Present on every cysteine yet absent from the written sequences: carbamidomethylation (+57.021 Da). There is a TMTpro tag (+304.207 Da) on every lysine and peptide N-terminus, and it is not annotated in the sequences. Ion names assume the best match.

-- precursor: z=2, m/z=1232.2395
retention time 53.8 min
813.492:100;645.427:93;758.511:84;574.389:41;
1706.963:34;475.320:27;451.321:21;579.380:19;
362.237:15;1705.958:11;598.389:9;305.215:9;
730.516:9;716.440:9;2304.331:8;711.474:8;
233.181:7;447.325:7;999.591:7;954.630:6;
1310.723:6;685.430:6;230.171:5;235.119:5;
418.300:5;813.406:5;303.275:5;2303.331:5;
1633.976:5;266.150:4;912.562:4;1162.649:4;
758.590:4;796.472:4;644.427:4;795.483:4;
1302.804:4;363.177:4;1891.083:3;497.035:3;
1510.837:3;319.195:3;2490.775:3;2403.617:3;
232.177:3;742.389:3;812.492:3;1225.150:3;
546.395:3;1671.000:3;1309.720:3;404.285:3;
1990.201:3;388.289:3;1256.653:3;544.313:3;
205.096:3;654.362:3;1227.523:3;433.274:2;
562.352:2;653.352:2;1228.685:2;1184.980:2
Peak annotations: {"451.321": "y1", "579.380": "y2", "716.440": "y3", "813.492": "y4", "912.562": "y5", "999.591": "y6", "1162.649": "y7", "1309.720": "y8", "1705.958": "y12", "362.237": "b1", "475.320": "b2", "574.389": "b3", "645.427": "b4", "758.511": "b5", "954.630": "b7", "562.352": "y2-NH3", "795.483": "y4-H2O", "796.472": "y4-NH3", "447.325": "a2", "546.395": "a3", "730.516": "a5", "235.119": "int PH", "363.177": "int PHQ", "544.313": "int PVSIF", "305.215": "tag ion"}
Suggested sequence: GLVAIPVSIFYSVPHQK, probability 99%
PTMs: only the fixed ones
Elemental formula: C105[13C]14H189N23[15N]4O28
Species: Homo sapiens
Order not fixed by the main ion series: P6-V7, S8-I9

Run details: Organism: Homo sapiens. Experimental condition: material: cells; health: childhood B cell precursor acute lymphoblastic leukemia; extract: soluble protein after heat treatment; fraction: 57. Protease used: trypsin. Run on Q Exactive HF, fragmented with HCD.